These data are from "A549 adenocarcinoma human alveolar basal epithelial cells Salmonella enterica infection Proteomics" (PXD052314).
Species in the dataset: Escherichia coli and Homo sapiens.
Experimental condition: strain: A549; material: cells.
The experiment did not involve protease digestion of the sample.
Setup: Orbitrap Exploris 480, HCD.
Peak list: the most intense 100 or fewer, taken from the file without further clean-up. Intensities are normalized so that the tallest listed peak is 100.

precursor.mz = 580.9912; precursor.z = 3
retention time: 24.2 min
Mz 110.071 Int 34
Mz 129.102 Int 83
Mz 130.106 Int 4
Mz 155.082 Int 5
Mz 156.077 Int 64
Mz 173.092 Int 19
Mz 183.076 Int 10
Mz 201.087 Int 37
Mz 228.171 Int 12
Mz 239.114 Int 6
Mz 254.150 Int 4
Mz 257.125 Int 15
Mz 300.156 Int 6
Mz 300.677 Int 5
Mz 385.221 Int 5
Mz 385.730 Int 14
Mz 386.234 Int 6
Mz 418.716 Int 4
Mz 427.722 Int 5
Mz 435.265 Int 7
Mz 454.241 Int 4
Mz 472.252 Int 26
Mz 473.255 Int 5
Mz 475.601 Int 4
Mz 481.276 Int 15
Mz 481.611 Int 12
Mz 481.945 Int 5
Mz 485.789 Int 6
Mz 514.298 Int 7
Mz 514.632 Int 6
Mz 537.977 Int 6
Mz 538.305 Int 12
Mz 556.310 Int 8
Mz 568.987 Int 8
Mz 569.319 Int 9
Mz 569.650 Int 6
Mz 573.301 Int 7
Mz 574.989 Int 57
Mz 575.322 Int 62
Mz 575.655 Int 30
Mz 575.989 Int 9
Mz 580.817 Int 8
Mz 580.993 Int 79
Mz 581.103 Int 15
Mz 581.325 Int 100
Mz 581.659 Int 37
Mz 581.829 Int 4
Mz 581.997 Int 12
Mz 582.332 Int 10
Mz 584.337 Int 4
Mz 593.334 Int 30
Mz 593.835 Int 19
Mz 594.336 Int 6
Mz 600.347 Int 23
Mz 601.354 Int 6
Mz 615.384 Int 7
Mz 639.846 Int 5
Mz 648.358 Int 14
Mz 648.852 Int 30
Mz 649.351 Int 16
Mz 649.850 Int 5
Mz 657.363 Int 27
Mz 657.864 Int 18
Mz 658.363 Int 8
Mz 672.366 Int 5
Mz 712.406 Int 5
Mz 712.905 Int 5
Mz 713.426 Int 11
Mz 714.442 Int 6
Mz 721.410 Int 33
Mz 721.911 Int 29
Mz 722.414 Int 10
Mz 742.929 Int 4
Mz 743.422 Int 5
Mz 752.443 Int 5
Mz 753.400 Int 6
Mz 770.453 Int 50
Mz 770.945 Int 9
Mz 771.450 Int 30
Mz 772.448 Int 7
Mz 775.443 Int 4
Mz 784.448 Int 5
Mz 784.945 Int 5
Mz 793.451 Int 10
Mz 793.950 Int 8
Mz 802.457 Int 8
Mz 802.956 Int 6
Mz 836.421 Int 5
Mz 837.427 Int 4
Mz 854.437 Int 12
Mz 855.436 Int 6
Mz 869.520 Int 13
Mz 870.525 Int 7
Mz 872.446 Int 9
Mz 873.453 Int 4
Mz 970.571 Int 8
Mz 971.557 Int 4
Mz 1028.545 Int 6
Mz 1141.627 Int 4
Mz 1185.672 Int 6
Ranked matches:
* EAVKQGSATVGLKSKTH	confident, 99%
PTMs: none | Formula: C74H129N23O25 | Error: -0.7 ppm | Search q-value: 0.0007 | From protein: Proteasome subunit alpha type-1 (PSMA1, P25786) | Protein positions: 27-43 | Order not fixed by the main ion series: G6-A8
Ions assigned: [(110.07, "imm H"), (156.08, "y1"), (173.09, "a2"), (183.08, "b2-H2O"), (201.09, "b2"), (228.17, "internal VK"), (239.11, "y2-H2O"), (257.13, "y2"), (300.16, "b3"), (300.68, "y5^2"), (385.22, "y3"), (385.73, "y7^2"), (386.23, "y7^2 isotope"), (427.72, "b9-H2O^2"), (435.27, "y8^2"), (454.24, "y4-H2O"), (472.25, "y4"), (473.26, "y4 isotope"), (481.28, "y14^3"), (481.61, "y14^3 isotope"), (481.95, "y14^3 2nd isotope"), (485.79, "y9^2"), (514.30, "y15^3"), (514.63, "y15^3 isotope"), (537.98, "y16^3"), (538.31, "b5-H2O"), (556.31, "b5"), (574.99, "precursor-H2O^3"), (575.32, "precursor-H2O^3 isotope"), (575.66, "precursor-H2O^3 2nd isotope"), (575.99, "precursor-H2O^3 3rd isotope"), (580.99, "precursor^3"), (581.33, "precursor^3 isotope"), (581.66, "precursor^3 2nd isotope"), (582.00, "precursor^3 3rd isotope"), (593.33, "y12^2"), (593.84, "y12^2 isotope"), (594.34, "y12^2 2nd isotope"), (600.35, "y5"), (601.35, "y5 isotope"), (648.36, "y13-H2O^2"), (648.85, "y13-NH3^2"), (649.35, "y13-NH3^2 isotope"), (649.85, "y13-NH3^2 2nd isotope"), (657.36, "y13^2"), (657.86, "y13^2 isotope"), (658.36, "y13^2 2nd isotope"), (712.41, "y14-H2O^2"), (712.91, "y14-H2O^2 isotope"), (713.43, "y6"), (721.41, "y14^2"), (721.91, "y14^2 isotope"), (722.41, "y14^2 2nd isotope"), (742.93, "b15^2"), (752.44, "y7-H2O"), (770.45, "y7"), (770.95, "y15^2"), (771.45, "y7 isotope"), (772.45, "y7 2nd isotope"), (784.45, "b16-H2O^2"), (784.95, "b16-H2O^2 isotope"), (793.45, "b16^2"), (793.95, "b16^2 isotope"), (854.44, "b9-H2O"), (855.44, "b9-H2O isotope"), (869.52, "y8"), (870.53, "y8 isotope"), (872.45, "b9"), (873.45, "b9 isotope"), (970.57, "y9"), (1028.55, "b11"), (1141.63, "b12"), (1185.67, "y12")]